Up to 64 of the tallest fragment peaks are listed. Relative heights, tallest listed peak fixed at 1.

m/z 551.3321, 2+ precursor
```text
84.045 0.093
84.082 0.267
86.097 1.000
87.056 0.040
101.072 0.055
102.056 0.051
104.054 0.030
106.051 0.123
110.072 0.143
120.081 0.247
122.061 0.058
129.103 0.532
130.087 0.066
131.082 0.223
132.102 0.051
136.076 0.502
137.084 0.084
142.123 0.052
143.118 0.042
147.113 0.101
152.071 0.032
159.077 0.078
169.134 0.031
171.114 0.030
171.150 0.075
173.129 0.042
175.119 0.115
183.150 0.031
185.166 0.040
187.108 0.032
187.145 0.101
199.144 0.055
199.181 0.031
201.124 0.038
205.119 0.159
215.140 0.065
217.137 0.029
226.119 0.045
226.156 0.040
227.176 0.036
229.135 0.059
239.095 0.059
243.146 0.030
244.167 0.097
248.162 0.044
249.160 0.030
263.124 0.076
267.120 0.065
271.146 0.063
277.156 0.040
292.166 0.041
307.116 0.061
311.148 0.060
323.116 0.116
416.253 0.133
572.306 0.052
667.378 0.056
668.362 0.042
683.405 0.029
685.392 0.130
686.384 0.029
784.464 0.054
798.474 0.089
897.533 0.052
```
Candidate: LTDNKLIVVS
How sure: 85%
PTMs: none | Calculated monoisotopic mass: 1100.6441 Da | Precursor mass error: +5.0 ppm | Explained intensity: 34% | Protein's organism: Nitrospira moscoviensis | Observed mass: 1100.650 Da
Matched peaks:
* 84.082 = immonium K-NH3
* 86.097 = immonium L/I
* 87.056 = immonium N
* 106.051 = y1
* 187.108 = y2-H2O
* 187.145 = a2
* 205.119 = y2
* 215.140 = b2
* 572.306 = b5
* 667.378 = b6-H2O
* 668.362 = b6-NH3
* 685.392 = b6
* 798.474 = b7

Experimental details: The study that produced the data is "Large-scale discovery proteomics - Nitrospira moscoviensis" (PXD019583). The specimen is from Nitrospira moscoviensis. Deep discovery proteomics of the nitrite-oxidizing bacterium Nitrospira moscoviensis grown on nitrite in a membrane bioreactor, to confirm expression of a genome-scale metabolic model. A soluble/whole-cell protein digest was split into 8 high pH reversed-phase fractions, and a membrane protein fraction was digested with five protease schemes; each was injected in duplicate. Experimental condition: strain: M-1; genome: NZ_CP011801.1; material: cells; medium: NOB mineral salts medium with nitrite; setting: membrane bioreactor, steady state; extract: membrane protein fraction (DDM solubilised). Enzyme used for proteolysis: trypsin. The spectra were recorded on Q Exactive.